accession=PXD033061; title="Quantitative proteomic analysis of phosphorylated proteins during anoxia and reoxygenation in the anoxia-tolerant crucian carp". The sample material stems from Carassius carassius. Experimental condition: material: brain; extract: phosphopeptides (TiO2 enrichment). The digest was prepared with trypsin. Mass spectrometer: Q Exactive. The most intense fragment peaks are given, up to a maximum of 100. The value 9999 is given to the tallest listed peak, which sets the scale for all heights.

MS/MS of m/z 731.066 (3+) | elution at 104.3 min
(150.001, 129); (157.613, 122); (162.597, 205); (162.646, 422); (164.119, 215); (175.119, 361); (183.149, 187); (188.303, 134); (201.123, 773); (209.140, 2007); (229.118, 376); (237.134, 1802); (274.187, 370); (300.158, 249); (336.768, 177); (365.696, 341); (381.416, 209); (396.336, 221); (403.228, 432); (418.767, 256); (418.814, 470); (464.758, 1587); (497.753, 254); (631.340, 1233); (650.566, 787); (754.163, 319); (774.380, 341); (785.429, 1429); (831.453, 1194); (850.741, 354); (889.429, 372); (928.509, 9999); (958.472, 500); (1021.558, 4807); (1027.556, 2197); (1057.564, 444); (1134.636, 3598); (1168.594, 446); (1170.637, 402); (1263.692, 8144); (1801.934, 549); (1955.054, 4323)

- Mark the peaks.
  y1 175.119 | y2 274.187 | y3 403.228 | y5 631.340 | y7 831.453 | y8 928.509 | y8²⁺ 464.758 | y10 1170.637 | y17 1955.054 | y18²⁺ 1027.556 | b2 237.134 | b9 1021.558 | b10 1134.636 | b11 1263.692 | a2 209.140 | internal TV 201.123 | internal DL 229.118

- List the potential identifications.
  HVPRAVFVDLEPTVIDEVR (0.99)